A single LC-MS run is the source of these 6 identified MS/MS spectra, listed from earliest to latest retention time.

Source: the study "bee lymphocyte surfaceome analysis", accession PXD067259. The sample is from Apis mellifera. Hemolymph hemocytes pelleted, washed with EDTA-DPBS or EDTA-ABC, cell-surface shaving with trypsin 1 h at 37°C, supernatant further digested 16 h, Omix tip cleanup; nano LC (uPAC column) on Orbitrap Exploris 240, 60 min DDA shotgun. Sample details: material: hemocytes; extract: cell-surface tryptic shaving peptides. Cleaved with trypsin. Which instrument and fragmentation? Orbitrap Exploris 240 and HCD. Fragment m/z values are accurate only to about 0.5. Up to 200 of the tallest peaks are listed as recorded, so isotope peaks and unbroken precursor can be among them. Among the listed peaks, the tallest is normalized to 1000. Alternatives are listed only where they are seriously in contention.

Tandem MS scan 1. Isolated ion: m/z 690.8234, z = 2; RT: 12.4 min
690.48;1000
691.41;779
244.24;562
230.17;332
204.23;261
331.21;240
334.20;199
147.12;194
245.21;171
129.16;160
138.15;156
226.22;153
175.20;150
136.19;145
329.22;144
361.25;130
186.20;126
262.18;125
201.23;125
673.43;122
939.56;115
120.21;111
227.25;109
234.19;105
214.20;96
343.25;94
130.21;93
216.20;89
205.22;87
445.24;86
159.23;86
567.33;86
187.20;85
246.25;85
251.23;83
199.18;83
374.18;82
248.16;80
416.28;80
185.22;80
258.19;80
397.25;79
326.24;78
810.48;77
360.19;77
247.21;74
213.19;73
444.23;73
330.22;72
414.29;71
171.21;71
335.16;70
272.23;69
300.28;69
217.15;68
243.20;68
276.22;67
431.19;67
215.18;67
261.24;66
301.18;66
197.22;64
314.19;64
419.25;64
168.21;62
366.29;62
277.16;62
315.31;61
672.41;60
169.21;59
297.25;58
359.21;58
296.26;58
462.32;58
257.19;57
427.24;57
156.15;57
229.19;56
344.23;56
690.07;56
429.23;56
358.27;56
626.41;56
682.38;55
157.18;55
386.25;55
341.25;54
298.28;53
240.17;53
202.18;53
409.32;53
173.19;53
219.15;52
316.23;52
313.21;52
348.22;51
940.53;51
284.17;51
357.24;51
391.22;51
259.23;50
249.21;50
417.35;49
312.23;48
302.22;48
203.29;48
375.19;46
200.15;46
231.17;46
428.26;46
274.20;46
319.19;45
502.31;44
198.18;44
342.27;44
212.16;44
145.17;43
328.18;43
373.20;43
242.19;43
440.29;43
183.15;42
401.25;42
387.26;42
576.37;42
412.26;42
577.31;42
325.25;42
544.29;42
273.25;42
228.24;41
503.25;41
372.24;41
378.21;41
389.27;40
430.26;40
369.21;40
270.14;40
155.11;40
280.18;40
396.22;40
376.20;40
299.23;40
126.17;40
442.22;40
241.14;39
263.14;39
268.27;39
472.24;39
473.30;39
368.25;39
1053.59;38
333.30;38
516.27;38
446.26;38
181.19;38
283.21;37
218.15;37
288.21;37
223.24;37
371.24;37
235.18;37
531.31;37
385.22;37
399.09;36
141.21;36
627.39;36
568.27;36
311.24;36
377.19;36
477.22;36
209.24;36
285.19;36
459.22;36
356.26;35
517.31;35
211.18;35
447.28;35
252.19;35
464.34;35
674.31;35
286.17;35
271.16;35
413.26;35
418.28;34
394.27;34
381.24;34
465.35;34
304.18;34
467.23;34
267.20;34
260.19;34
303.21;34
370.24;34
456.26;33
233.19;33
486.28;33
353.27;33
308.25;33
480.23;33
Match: VNDIEQDSAYAR 90%
Chemical formula: C57H89N17O23; Calculated monoisotopic mass: 1379.6317 Da; Cleavages seen: 8 of 11; Organism: Apis mellifera; Cleavage: one end was not made by the enzyme
Assigned peaks: 175.20: y1 +R | 409.32: y3 +YA | 480.23: y4 +A | 567.33: y5 +S | 810.48: y7 +QD | 939.56: y8 +E | 214.20: b2 +VN | 329.22: b3 +D | 442.22: b4 +I | 462.32: y4-H2O | 197.22: b2-NH3 | 311.24: b3-H2O | 312.23: b3-NH3 | 186.20: a2 | 414.29: a4 | 136.19: immonium Y | 568.27: y5 M+1 | 940.53: y8 M+1

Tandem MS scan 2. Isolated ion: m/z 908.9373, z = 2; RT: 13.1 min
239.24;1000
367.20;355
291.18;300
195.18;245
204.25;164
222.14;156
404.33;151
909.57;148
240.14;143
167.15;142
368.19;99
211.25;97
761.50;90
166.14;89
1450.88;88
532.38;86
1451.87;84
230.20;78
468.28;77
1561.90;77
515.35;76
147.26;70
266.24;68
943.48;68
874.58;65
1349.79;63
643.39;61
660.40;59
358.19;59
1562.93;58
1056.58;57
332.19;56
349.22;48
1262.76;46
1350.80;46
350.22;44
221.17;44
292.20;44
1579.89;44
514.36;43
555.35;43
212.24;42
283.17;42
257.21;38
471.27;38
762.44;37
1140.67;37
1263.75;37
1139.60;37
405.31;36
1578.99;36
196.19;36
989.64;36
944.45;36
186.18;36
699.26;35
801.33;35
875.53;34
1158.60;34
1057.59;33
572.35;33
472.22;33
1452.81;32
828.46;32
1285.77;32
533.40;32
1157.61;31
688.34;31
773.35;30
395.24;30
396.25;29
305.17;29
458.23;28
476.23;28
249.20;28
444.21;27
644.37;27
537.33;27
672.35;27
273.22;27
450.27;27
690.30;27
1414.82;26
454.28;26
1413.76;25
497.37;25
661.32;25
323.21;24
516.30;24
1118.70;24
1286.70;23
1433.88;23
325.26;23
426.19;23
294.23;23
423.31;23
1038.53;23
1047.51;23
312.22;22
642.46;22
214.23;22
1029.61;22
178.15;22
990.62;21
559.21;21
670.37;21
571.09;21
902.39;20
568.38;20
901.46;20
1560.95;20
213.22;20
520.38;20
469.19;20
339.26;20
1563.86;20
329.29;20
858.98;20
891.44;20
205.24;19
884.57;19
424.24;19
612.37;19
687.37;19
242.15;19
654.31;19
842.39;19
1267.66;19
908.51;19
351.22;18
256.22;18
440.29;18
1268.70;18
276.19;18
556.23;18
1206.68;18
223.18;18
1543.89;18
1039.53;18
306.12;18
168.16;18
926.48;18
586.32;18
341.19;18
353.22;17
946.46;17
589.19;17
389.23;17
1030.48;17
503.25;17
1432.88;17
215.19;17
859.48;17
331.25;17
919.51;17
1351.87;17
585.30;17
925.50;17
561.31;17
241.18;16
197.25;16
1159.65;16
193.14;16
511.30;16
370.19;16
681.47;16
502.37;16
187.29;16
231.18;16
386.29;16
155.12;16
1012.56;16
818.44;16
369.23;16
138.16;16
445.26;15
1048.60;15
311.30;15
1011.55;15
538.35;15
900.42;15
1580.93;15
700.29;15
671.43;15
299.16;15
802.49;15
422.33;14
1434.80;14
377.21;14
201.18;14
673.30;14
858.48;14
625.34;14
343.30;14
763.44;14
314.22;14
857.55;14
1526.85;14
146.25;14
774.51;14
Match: THQTSGSEDLTQQISGK 99%
Chemical formula: C73H121N23O31; Calculated monoisotopic mass: 1815.8599 Da; Cleavages seen: 14 of 16; Cleavage: one end was not made by the enzyme
Assigned peaks: 147.26: y1 +K | 204.25: y2 +G | 291.18: y3 +S | 404.33: y4 +I | 532.38: y5 +Q | 660.40: y6 +Q | 761.50: y7 +T | 874.58: y8 +L | 989.64: y9 +D | 1118.70: y10 +E | 1262.76: y12 +GS | 1349.79: y13 +S | 1450.88: y14 +T | 239.24: b2 +TH | 367.20: b3 +Q | 468.28: b4 +T | 555.35: b5 +S | 828.46: b8 +GSE | 943.48: b9 +D | 1056.58: b10 +L | 1157.61: b11 +T | 1285.77: b12 +Q | 1413.76: b13 +Q | 186.18: y2-H2O | 273.22: y3-H2O | 514.36: y5-H2O | 515.35: y5-NH3 | 642.46: y6-H2O | 1561.90: y15-NH3 | 221.17: b2-H2O | 222.14: b2-NH3 | 349.22: b3-H2O | 450.27: b4-H2O | 537.33: b5-H2O | 1038.53: b10-H2O | 1139.60: b11-H2O | 211.25: a2 | 368.19: b3 M+1 | 405.31: y4 M+1 | 469.19: b4 M+1 | 516.30: y5-NH3 M+1 | 533.40: y5 M+1 | 556.23: b5 M+1 | 661.32: y6 M+1 | 762.44: y7 M+1 | 875.53: y8 M+1 | 944.45: b9 M+1 | 990.62: y9 M+1 | 1057.59: b10 M+1 | 1263.75: y12 M+1 | 1286.70: b12 M+1 | 1350.80: y13 M+1 | 1414.82: b13 M+1 | 1451.87: y14 M+1 | 1562.93: y15-NH3 M+1

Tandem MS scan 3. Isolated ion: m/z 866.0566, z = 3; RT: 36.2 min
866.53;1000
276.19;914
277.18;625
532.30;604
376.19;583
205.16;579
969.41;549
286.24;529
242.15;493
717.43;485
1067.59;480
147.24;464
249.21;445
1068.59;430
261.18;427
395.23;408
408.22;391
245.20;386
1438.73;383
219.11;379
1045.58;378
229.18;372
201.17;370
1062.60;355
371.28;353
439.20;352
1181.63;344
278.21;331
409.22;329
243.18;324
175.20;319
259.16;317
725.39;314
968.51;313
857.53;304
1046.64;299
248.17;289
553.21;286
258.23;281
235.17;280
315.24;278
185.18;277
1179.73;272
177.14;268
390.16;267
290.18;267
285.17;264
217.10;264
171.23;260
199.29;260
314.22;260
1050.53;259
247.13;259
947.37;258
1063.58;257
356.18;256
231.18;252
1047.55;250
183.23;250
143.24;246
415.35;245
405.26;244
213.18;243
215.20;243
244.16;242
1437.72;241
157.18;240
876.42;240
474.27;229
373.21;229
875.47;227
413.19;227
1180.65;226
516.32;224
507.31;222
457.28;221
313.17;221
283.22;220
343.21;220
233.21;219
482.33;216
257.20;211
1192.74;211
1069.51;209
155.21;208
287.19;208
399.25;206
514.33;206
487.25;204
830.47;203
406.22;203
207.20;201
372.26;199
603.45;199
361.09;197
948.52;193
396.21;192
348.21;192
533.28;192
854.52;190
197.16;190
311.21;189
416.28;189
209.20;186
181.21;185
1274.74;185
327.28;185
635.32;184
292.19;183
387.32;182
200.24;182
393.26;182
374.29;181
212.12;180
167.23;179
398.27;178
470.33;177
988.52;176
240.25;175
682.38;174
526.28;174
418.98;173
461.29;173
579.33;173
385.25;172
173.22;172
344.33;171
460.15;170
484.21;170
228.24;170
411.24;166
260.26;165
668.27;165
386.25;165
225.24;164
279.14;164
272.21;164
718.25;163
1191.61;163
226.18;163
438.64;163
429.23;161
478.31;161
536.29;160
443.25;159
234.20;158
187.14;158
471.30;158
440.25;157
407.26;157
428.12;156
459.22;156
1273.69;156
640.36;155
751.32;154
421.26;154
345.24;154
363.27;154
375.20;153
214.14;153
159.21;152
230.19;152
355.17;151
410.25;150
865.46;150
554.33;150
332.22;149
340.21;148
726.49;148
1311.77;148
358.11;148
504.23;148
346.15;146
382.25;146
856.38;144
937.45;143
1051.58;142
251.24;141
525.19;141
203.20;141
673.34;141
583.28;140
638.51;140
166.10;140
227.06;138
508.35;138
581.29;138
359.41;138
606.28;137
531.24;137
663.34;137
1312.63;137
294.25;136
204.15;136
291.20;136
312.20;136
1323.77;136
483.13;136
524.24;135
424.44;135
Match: LKEEMEDLGIDMEDTENAHFTK via the M+1 peak 99%
Chemical formula: C109H171N27O42S2; Calculated monoisotopic mass: 2594.1516 Da; Cleavages seen: 14 of 21; Organism: Apis mellifera
Assigned peaks: 147.24: y1 +K | 248.17: y2 +T | 395.23: y3 +F | 532.30: y4 +H | 603.45: y5 +A | 717.43: y6 +N | 1062.60: y9 +DTE | 1191.61: y10 +E | 1437.72: y12 +DM | 242.15: b2 +LK | 371.28: b3 +E | 988.52: b8 | 1045.58: b9 +G | 1273.69: b11 +ID | 231.18: y2-NH3 | 225.24: b2-NH3 | 482.33: b4-H2O | 875.47: b7 or b15^2 | 533.28: y4 M+1 | 718.25: y6 M+1 | 1046.64: b9 M+1 | 1063.58: y9 M+1

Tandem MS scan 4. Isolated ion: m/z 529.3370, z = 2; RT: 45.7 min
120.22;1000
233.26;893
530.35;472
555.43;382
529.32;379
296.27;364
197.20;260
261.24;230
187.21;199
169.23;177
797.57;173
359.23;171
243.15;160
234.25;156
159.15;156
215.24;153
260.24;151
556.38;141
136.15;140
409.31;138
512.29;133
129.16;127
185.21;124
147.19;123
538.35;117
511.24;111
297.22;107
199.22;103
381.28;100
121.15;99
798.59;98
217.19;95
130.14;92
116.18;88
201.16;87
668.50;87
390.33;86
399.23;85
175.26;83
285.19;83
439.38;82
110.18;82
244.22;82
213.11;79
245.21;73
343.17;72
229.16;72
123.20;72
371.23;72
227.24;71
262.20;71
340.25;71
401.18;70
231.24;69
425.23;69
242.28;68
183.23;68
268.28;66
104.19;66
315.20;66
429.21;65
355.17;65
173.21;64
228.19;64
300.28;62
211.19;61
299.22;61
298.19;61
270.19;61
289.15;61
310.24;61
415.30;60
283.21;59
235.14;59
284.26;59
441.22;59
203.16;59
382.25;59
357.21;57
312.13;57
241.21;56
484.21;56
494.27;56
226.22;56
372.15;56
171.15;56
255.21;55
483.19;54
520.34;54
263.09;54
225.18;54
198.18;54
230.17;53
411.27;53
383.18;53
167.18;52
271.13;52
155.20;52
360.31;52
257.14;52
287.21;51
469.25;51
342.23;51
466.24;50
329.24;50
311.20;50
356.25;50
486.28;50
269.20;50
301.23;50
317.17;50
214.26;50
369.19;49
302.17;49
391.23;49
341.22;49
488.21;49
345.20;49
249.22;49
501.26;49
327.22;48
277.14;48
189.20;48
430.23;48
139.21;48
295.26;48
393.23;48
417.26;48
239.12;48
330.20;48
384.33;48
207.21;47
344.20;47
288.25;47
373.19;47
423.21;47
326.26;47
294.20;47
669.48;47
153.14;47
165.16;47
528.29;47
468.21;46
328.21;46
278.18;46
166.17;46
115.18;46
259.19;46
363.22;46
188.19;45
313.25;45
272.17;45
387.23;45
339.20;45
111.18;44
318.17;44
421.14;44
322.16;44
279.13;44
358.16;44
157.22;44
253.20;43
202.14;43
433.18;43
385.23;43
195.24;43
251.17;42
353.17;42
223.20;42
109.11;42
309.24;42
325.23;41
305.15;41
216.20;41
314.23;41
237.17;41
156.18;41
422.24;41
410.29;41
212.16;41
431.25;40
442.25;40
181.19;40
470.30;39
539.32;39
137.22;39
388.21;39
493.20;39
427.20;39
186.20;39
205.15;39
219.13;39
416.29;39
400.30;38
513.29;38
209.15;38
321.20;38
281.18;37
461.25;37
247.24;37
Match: FIEIPVVIK 99%
Chemical formula: C53H88N10O12; Calculated monoisotopic mass: 1056.6583 Da; Cleavages seen: 6 of 8; Organism: Apis mellifera; Cleavage: one end was not made by the enzyme
Assigned peaks: 147.19: y1 +K | 260.24: y2 +I | 359.23: y3 +V | 555.43: y5 +PV | 668.50: y6 +I | 797.57: y7 +E | 261.24: b2 +FI | 390.33: b3 +E | 129.16: y1-H2O | 538.35: y5-NH3 | 243.15: b2-H2O | 233.26: a2 | 360.31: y3 M+1 | 539.32: y5-NH3 M+1 | 556.38: y5 M+1 | 669.48: y6 M+1

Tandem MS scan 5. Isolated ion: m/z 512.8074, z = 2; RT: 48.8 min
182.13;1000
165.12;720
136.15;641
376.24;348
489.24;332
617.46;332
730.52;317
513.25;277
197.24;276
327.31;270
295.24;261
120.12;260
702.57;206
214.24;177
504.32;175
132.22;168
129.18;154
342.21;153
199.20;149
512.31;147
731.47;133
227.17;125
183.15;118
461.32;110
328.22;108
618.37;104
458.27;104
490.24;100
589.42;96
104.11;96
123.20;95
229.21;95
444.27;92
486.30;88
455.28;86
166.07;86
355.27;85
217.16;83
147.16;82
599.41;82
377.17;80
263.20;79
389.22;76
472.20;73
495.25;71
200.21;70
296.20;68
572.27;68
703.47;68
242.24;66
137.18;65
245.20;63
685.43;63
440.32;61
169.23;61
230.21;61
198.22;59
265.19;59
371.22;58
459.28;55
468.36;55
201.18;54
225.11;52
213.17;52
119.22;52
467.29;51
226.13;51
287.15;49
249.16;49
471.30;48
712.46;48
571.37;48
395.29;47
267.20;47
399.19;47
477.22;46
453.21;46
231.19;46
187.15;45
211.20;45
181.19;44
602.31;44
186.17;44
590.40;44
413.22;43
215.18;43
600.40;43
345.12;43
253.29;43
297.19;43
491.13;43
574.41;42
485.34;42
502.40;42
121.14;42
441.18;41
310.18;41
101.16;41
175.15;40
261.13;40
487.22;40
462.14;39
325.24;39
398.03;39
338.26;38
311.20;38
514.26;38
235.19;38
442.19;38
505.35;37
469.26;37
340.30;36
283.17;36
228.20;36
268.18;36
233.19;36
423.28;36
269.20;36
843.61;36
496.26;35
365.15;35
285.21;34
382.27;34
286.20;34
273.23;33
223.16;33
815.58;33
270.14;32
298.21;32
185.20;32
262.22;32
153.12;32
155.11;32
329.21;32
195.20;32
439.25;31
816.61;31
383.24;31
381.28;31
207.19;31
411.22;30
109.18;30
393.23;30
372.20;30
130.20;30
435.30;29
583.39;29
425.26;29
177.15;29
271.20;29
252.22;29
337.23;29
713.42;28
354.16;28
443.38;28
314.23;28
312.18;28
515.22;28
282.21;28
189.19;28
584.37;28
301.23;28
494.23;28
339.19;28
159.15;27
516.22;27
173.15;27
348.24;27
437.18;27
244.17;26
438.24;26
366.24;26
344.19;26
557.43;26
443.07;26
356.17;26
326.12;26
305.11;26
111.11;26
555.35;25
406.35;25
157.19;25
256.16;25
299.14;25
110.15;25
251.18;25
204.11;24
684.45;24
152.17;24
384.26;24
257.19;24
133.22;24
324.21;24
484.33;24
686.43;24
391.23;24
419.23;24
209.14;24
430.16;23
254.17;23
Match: KIFDLLLY 99%
Chemical formula: C52H81N9O12; Calculated monoisotopic mass: 1023.6005 Da; Cleavages seen: 4 of 7; Organism: Apis mellifera; Cleavage: one end was not made by the enzyme
Assigned peaks: 182.13: y1 +Y | 295.24: y2 +L | 242.24: b2 +KI | 617.46: b5 +FDL | 730.52: b6 +L | 843.61: b7 +L | 165.12: y1-NH3 | 486.30: b4-H2O | 599.41: b5-H2O | 101.16: a1 | 214.24: a2 | 589.42: a5 | 120.12: immonium F | 136.15: immonium Y | 731.47: b6 M+1

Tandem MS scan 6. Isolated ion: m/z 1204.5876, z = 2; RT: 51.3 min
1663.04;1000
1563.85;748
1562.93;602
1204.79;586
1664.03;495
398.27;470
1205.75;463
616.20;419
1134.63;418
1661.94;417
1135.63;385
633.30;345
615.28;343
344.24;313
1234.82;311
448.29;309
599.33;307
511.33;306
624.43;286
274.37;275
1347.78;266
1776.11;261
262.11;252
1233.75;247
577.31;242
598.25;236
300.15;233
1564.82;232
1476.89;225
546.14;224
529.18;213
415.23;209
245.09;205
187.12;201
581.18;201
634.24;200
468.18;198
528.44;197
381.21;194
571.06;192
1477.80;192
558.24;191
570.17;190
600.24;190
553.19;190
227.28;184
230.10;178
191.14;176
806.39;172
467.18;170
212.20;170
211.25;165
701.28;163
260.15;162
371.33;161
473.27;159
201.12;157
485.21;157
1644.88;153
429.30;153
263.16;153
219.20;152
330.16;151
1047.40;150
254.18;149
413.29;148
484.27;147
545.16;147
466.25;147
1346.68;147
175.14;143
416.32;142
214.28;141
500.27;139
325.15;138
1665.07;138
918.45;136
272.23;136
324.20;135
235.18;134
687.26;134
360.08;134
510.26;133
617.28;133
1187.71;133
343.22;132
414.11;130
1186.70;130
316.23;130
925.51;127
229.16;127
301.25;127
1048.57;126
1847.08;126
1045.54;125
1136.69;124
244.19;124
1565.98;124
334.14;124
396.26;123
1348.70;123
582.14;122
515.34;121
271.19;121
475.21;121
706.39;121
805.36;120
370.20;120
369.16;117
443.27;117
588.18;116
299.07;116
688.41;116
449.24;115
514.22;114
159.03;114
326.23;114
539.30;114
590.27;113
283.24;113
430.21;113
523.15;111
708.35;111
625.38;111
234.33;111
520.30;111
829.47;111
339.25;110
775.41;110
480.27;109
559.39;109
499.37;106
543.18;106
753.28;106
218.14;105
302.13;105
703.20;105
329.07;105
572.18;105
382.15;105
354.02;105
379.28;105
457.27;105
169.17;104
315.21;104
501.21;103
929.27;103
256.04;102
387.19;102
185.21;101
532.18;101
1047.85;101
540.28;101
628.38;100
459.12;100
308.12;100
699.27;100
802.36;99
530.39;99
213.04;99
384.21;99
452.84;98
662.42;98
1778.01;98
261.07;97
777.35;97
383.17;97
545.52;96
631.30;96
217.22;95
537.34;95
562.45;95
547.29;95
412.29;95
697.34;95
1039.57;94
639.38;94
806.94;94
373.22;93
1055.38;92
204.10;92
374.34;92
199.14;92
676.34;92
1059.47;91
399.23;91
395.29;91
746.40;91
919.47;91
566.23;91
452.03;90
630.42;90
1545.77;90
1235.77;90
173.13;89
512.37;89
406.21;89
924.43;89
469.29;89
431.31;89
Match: SMDNNAIVSEIVSEIVEESVSR via the M+1 peak 98%
Chemical formula: C99H167N27O40S; Calculated monoisotopic mass: 2406.1584 Da; Cleavages seen: 12 of 21; Organism: Apis mellifera
Assigned peaks: 175.14: y1 +R | 448.29: y4 +SVS | 577.31: y5 +E | 706.39: y6 +E | 918.45: y8 +IV | 1134.63: y10 +SE | 1233.75: y11 +V | 1562.93: y14 +SEI | 1661.94: y15 +V | 219.20: b2 +SM | 334.14: b3 +D | 633.30: b6 +NNA | 746.40: b7 +I | 244.19: y2-H2O | 343.22: y3-H2O | 344.24: y3-NH3 | 1644.88: y15-NH3 | 201.12: b2-H2O | 316.23: b3-H2O | 545.16: b5-NH3 | 615.28: b6-H2O | 616.20: b6-NH3 | 191.14: a2 | 449.24: y4 M+1 | 617.28: b6-NH3 M+1 | 919.47: y8 M+1